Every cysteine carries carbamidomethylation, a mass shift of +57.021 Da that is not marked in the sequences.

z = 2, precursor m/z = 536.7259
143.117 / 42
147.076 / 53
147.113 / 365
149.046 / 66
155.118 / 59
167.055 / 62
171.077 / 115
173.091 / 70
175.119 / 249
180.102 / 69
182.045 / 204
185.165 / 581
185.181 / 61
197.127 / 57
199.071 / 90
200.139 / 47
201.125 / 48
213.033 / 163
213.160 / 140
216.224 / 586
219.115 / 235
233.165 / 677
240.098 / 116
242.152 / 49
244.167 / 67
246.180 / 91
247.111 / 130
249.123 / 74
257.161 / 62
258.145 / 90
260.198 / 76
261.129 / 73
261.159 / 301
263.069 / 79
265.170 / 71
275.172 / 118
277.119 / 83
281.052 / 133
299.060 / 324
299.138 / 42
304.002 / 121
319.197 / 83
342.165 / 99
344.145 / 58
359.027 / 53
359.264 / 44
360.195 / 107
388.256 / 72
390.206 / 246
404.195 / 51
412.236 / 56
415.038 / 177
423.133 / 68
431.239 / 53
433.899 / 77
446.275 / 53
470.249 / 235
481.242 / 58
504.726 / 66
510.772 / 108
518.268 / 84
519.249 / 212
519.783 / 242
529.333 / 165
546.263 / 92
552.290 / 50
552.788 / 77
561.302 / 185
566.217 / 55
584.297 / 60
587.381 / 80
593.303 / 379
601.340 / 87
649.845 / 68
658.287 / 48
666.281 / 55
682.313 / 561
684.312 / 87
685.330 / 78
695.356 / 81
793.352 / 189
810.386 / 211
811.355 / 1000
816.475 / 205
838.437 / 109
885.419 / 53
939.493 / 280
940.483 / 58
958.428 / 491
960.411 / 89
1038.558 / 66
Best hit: DM[+15.9949]DCFLQK - 0.90
Mods: oxidation on M2
Error: +0.7 ppm
Share of listed intensity explained: 11%
Cleavages seen: 5 of 7
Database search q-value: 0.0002
Source protein: Phosphomannomutase 2 (PMM2, Q3SZJ9)
Location: 27-34
Observed mass: 1071.437 Da
Order not fixed by the main ion series: D1-M2, C4-F5
What each peak is: y1 147.113, b2-CH4SO 199.071, y2-H2O 257.161, y2-NH3 258.145, b2 263.069, y2 275.172, y3 388.256, p-CH4SO^2 504.726, y5 695.356, y6-NH3 793.352, y6 810.386
Likely co-fragmented peptide: IFEYESQR (2+, m/z 536.26): y1 175.119, b2 261.159, b3 390.206, y4 519.249, b5 682.313, y6 811.355, y7 958.428

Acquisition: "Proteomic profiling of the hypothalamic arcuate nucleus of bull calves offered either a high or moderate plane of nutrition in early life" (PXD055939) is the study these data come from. The analysed material came from Bos taurus. Recorded for this sample: material: hypothalamic arcuate nucleus. The protease here was trypsin. Instrument: Q Exactive HF, HCD.